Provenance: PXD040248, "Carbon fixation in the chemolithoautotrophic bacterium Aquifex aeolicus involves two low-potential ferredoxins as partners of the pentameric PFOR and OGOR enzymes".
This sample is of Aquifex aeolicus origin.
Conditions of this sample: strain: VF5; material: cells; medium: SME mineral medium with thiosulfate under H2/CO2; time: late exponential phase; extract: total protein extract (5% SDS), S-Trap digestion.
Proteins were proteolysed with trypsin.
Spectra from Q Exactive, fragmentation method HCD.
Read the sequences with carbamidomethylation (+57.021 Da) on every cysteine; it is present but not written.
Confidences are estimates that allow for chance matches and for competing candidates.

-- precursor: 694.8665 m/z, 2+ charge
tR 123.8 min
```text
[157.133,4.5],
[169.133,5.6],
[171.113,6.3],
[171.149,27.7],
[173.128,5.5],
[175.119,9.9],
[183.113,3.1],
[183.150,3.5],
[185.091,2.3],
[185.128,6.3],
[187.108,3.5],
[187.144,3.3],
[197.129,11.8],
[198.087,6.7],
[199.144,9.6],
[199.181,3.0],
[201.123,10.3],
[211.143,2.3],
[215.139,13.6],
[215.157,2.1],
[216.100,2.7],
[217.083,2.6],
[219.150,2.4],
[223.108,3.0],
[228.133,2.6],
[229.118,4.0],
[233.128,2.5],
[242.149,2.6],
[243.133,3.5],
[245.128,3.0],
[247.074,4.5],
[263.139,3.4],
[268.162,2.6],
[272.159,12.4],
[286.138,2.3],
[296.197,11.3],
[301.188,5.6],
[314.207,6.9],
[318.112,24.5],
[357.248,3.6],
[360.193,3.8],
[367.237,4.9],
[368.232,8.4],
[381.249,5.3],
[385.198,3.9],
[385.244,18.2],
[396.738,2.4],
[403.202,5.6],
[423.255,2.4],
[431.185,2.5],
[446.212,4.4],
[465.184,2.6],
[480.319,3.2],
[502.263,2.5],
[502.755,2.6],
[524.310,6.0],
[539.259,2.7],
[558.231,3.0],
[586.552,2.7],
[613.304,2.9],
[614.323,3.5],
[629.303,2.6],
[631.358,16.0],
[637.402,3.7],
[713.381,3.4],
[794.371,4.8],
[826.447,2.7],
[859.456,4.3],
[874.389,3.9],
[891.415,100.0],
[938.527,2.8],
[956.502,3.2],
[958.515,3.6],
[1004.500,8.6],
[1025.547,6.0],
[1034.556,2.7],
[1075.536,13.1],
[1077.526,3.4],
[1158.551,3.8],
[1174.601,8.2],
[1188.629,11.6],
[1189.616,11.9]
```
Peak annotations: {"y7": 891.42, "b4": 385.24, "b2": 215.14, "y9": 1075.54, "internal TVA": 272.16, "b2-H2O": 197.13, "b3-H2O": 296.20, "internal TV": 201.12, "y1": 175.12, "y8": 1004.50, "y10": 1174.60, "b3": 314.21, "internal AL": 185.13, "internal VA": 171.11, "internal TV-CO": 173.13, "internal VALP": 381.25, "b4-H2O": 367.24, "y6": 794.37, "internal AL-CO": 157.13, "y7++": 446.21, "y7-NH3": 874.39, "a4": 357.25, "internal LP-CO": 183.15, "a2": 187.14, "b5-H2O": 480.32, "internal TV-H2O": 183.11, "internal PF": 245.13, "y8++": 502.76, "internal LP": 211.14}
Leading candidate: ITVALPFTCPNR (0.90)
Mods: only the fixed ones
Elemental formula: C62H101N17O17S
Monoisotopic mass: 1387.7282 Da
Precursor error: -7.0 ppm
Bonds covered: 6 of 11
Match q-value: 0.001
Observed mass: 1387.718 Da